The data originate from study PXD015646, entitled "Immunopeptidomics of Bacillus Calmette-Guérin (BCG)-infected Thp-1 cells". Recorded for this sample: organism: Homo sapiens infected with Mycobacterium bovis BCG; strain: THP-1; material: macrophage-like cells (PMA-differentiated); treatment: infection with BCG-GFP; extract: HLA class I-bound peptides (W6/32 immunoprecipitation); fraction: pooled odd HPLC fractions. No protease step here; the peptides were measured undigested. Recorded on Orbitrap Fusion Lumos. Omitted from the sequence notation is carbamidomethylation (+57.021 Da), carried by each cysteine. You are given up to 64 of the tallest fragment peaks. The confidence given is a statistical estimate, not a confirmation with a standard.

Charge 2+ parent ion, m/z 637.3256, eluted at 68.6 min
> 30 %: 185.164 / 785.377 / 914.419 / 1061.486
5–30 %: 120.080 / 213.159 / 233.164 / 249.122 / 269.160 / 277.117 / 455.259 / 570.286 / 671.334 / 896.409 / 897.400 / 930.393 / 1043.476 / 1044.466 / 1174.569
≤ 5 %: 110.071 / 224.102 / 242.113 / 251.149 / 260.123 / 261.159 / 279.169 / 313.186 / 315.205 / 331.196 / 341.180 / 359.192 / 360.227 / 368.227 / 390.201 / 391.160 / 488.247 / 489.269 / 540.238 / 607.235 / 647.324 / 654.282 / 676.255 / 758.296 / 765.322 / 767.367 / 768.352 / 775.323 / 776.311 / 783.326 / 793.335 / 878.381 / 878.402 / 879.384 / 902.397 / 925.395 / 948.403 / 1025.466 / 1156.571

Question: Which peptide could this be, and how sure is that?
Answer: VLFENTDSVHL
How sure: secure, 99%

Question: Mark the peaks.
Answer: immonium H (110.071), immonium F (120.080), a2 (185.164), b2 (213.159), internal LF-CO (233.164), internal FE-CO (249.122), y2-H2O (251.149), internal LF (261.159), y2 (269.160), internal FE (277.117), b3 (360.227), y3 (368.227), internal LFE (390.201), internal FEN (391.160), y4 (455.259), b4 (489.269), y5 (570.286), y6 (671.334), y7-H2O (767.367), y7-NH3 (768.352), y7 (785.377), y8-H2O (896.409), y8-NH3 (897.400), y8 (914.419), y9-H2O (1043.476), y9-NH3 (1044.466), y9 (1061.486), y10 (1174.569)

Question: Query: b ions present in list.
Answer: b2, b3 and b4.